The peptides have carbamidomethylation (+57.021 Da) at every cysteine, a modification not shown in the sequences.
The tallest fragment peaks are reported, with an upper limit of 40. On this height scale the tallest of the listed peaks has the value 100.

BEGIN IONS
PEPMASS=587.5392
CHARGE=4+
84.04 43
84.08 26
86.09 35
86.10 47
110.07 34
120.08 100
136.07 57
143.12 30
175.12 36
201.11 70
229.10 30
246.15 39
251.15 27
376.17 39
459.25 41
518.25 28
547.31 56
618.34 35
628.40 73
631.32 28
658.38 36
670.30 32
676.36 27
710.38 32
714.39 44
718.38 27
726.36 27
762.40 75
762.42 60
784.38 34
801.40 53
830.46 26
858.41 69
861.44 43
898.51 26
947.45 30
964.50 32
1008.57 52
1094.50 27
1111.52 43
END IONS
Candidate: KLGVENCYFPMFVSQSALEK
Reliability: 0.90
Other candidates: none close
PTMs: only the fixed ones; Monoisotopic mass: 2346.1388 Da; Intensity explained: 27%; Bond coverage: 5 of 19; Protein: Bifunctional glutamate/proline--tRNA ligase (EPRS1, P07814); Protein's organism: Homo sapiens; Neutral mass: 2346.128 Da; Order taken from the database: K1-C7, Y8-F9, P10-M11, F12-V13, S14-Q15, S16-K20
Peaks accounted for: 762.40 (y7); 547.31 (y5); 801.40 (b7); 86.10 (immonium L/I); 84.04 (immonium E-H2O); 1111.52 (b9); 376.17 (internal-FPM); 784.38 (b7-NH3); 670.30 (b11^2+); 1094.50 (b9-NH3)

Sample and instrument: The origin of the sample is Homo sapiens. Sample details: material: induced pluripotent stem cells; strain: 32R1-P32. The enzyme used for digestion was trypsin. The mass spectrometer used for acquisition was TripleTOF 5600.